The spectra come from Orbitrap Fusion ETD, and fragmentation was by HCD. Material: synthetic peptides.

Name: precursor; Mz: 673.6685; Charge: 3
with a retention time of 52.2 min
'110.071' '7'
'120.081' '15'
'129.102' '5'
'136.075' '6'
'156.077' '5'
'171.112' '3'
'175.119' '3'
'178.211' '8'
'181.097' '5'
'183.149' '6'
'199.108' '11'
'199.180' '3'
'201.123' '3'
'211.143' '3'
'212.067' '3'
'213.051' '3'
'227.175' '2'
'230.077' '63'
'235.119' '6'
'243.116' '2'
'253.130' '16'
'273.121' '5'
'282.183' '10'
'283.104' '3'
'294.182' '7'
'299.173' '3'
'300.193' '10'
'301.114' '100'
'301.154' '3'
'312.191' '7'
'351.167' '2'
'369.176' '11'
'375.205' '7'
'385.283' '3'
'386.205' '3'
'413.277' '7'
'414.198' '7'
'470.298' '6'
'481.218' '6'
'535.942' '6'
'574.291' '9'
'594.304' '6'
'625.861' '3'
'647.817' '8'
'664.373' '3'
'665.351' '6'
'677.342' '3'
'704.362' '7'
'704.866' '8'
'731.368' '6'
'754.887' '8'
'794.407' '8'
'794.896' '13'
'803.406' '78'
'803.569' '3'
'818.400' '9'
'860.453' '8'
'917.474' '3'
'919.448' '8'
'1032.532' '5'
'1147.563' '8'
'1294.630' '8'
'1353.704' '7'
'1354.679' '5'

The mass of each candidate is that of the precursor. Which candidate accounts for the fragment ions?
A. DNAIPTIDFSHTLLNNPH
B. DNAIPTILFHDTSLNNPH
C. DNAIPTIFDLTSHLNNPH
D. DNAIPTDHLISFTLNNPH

C - DNAIPTIFDLTSHLNNPH.

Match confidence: secure, 99%
Peak assignments:
b3	301.114
y14++	803.406
b2	230.077
y2	253.130
Imm-F	120.081
y14-NH3++	794.896
PT internal	199.108
AIP internal	282.183
y7	818.400
y10++	574.291
y13++	754.887
y11	1294.630
y12++ iso1	704.866
y10	1147.563
y8	919.448
y14-H2O++	794.407
y11++	647.817
IPT internal	312.191
IPT-H2O internal	294.182
b4	414.198
Imm-H	110.071
y12++	704.362
y4	481.218
y6	731.368
y2-H2O	235.119
IP-CO internal	183.149
y5	594.304
y9	1032.532
PT-H2O internal	181.097
a3	273.121
y1	156.077
IP internal	211.143
a4	386.205
PT-CO internal	171.112
b2-H2O	212.067
b3-H2O	283.104
b2-NH3	213.051
NAI internal	299.173